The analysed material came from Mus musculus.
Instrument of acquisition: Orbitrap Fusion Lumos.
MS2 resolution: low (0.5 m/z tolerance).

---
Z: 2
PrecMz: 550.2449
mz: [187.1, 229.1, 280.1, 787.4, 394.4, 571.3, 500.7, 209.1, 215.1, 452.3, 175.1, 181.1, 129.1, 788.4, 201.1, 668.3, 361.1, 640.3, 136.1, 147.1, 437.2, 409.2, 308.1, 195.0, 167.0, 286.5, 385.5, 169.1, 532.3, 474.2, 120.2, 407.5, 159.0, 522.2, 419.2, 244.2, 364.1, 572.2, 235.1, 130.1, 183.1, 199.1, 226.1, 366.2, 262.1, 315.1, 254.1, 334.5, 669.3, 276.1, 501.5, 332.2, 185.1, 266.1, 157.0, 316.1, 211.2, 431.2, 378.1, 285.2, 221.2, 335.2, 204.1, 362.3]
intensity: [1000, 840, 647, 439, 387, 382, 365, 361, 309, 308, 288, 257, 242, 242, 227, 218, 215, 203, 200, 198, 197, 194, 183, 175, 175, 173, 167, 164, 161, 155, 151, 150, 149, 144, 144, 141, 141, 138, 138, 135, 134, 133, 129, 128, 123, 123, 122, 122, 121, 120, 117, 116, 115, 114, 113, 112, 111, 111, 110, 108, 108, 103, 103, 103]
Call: DVFS(ph)PIGER [0.99]
Mods: phosphorylation on S4 | Monoisotopic mass: 1098.4747 Da | Bonds covered: 5 of 8 | Source protein: Puromycin-sensitive aminopeptidase (Npepps, Q11011) | Location: 682-690
Peaks accounted for: 175.1 (y1 +R), 361.1 (y3 +GE), 474.2 (y4 +I), 571.3 (y5 +P), 215.1 (b2 +DV), 157.0 (y1-H2O), 640.3 (y6-H3PO4), 787.4 (y7-H3PO4), 394.4 (y7-H3PO4++), 431.2 (b4-H3PO4), 187.1 (a2), 120.2 (imm F), 572.2 (y5 isotope), 788.4 (y7-H3PO4 isotope)